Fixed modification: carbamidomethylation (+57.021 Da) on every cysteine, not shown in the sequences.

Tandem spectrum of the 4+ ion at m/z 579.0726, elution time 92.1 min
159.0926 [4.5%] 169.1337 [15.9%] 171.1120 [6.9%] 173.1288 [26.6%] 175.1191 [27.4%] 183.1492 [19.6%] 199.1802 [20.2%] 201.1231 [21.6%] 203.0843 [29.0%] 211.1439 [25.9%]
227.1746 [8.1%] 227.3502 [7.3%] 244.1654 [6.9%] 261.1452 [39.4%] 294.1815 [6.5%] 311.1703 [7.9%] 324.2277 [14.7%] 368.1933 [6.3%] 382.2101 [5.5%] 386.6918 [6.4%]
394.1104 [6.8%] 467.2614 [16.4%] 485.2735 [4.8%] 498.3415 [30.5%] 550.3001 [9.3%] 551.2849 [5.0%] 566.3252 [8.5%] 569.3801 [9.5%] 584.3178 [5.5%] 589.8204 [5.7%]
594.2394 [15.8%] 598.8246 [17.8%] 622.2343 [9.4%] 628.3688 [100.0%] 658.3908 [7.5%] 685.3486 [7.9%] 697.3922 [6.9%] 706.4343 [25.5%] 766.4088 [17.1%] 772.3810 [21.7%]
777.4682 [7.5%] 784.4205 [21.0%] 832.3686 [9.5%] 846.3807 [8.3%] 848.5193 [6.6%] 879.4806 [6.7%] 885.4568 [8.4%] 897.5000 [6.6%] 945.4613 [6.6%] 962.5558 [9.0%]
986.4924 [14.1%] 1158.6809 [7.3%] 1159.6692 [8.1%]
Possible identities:
- YEDDVPLLIPPVNAAHAPLIR [99%]
Intensity explained: 41%
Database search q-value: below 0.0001
Protein: aspartate-semialdehyde dehydrogenase (asd, Q1D7W5)
Protein positions: 118-138
Species: Myxococcus xanthus
Matched peaks: 628.3688 is y12++, 498.3415 is y4+, 175.1191 is y1+, 706.4343 is y6+, 594.2394 is a5+, 324.2277 is internal-PLL, 569.3801 is y5+, 832.3686 is b7+, 622.2343 is b5+, 550.3001 is internal-PPVNAA, 962.5558 is y9+, 311.1703 is internal-PVN, 777.4682 is y7+, 1158.6809 is y11+, 848.5193 is y8+, 945.4613 is b8+, 294.1815 is internal-PPV, 382.2101 is internal-PVNA

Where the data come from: Sample: Myxococcus xanthus DK 1622. The sample: strain: DK1622 derivative. Protein cleavage by trypsin. The instrument used was Q Exactive.